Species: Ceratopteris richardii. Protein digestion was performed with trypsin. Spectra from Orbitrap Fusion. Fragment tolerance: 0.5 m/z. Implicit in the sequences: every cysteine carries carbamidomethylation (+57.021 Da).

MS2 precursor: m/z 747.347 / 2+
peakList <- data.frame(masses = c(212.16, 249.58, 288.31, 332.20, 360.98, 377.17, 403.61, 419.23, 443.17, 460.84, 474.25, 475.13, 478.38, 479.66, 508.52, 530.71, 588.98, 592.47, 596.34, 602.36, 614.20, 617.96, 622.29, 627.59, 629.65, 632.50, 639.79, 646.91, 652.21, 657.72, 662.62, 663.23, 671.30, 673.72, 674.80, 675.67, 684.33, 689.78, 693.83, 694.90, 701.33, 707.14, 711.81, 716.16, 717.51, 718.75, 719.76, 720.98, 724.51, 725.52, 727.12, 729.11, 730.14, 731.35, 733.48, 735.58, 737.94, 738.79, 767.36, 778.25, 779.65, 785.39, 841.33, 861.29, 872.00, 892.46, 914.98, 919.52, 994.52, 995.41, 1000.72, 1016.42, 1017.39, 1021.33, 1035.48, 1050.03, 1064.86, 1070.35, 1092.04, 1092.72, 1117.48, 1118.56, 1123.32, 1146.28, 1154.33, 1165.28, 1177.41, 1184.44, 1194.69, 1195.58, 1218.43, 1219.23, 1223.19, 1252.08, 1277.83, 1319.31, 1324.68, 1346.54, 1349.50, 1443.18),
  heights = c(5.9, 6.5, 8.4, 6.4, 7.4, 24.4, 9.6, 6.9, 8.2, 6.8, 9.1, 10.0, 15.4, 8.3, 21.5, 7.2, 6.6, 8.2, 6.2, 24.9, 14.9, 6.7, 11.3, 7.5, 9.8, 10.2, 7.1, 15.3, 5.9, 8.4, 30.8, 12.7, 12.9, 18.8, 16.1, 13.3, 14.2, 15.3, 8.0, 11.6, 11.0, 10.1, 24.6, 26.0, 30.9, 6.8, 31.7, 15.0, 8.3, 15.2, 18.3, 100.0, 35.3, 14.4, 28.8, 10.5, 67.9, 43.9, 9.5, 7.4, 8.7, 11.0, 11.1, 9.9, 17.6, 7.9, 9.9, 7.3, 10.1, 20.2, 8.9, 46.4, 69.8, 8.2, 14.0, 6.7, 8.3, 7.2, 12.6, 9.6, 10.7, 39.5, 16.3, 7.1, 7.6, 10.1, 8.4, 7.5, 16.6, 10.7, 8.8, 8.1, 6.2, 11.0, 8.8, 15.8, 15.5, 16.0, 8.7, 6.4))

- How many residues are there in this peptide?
  Residue count: 14.

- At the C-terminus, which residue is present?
  Arginine (R).

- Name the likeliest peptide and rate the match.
  AVEAEDYNGAADLR
Conf.: 99%

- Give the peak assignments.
  y4 at 474.25, y6 at 602.36, y12++ at 662.62, y13++ at 711.81, y7 at 716.16, parent-H2O++ at 737.94, b7 at 778.25, y8-H2O at 861.29, b8 at 892.46, y10 at 1123.32, y11-NH3 at 1177.41, b13 at 1319.31

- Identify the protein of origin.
  UVR domain-containing protein (KP509_05G055800, A0A8T2UT80), residues 176 to 189.

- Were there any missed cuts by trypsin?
  Missed sites: 0.

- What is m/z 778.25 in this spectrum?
  The annotation at m/z 778.25 is b7, which stands for the first 7 residues (AVEAEDY), charge 1+.

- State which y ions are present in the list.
  y4, y6, y7, y10, y12 and y13.